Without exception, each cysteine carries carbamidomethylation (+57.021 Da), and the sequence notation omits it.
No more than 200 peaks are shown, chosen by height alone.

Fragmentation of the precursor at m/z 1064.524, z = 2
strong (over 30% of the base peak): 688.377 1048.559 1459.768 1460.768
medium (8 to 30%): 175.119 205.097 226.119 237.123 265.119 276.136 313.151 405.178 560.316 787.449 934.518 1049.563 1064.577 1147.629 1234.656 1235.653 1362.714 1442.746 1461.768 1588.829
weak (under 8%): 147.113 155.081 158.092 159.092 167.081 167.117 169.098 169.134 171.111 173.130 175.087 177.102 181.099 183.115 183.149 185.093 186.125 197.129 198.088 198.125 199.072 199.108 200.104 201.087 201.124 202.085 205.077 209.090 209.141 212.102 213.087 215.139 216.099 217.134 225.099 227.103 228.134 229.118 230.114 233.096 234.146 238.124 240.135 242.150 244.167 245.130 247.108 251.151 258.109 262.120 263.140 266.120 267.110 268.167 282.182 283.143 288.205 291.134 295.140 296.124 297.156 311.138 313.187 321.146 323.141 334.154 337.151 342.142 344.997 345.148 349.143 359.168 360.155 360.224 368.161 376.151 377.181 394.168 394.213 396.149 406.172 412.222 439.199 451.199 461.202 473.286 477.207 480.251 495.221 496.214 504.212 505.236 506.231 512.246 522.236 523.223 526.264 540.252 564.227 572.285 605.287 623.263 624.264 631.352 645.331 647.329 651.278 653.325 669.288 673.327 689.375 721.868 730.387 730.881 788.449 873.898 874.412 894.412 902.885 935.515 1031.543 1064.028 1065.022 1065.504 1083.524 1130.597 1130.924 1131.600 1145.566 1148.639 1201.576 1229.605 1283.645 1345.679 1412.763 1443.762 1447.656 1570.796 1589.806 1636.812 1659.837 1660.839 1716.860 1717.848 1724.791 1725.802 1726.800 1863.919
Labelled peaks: y_1-NH3 158.092; y_1 175.119; internal FG-CO 177.102; internal QS-H2O 198.088; internal PQ-CO 198.125; internal EP-CO 199.108; internal AE 201.087; internal FG 205.097; internal EP-H2O 209.090; internal QS 216.099; internal PQ 226.119; internal EP 227.103; internal VGA 228.134; a_2 237.123; a_2 iso1 238.124; internal QI 242.150; b_2-H2O 247.108; internal GAE 258.109; internal NF 262.120; b_2 265.119; b_2 iso1 266.120; internal FGA 276.136; internal YF-CO 283.143; y_2 288.205; internal PQS-H2O 295.140; internal YF 311.138; internal PQS 313.151; internal YFG 368.161; internal FGAE 405.178; internal PQSV 412.222; internal YFGA 439.199; b_4-H2O 451.199; y_4 473.286; b_5-H2O 522.236; internal PQSVN 526.264; b_5 540.252; y_5 560.316; y_6 631.352; b_6-H2O 651.278; b_6 669.288; y_7 688.377; y_7 iso1 689.375; y_14-NH3 2+ 721.868; y_14 2+ 730.387; y_8 787.449; y_8 iso1 788.449; b_8 894.412; y_9 934.518; y_9 iso1 935.515; y_10-NH3 1031.543; y_10 1048.559; y_10 iso1 1049.563; y_11-NH3 1130.597; y_11-NH3 iso1 1131.600; y_11 1147.629; y_11 iso1 1148.639; y_12 1234.656; y_12 iso1 1235.653; y_13-NH3 1345.679; y_13 1362.714; y_14-NH3 1442.746; y_14 1459.768; y_14 iso1 1460.768; y_14 iso2 1461.768; y_15-H2O 1570.796; y_15 1588.829; y_16 1659.837; y_16 iso1 1660.839; y_17 1716.860; y_18 1863.919
Best match: TYFGAEPQSVNFVGASGQIR
ID confidence: 0.99
Other possibilities: none
Modified residues: none
Matched intensity: 73%
Cleavages seen: 17 of 19
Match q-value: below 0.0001
From protein: Serpin B10 (SERPINB10, A0ABI7X796)
Taxon: Felis catus
Observed mass: 2127.033 Da

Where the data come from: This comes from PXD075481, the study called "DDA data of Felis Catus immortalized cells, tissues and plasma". In terms of species, the sample is from Felis catus. Sample details: material: brain tissue; health: healthy. enzyme=trypsin. Acquisition details: instrument Q Exactive HF, fragmentation HCD.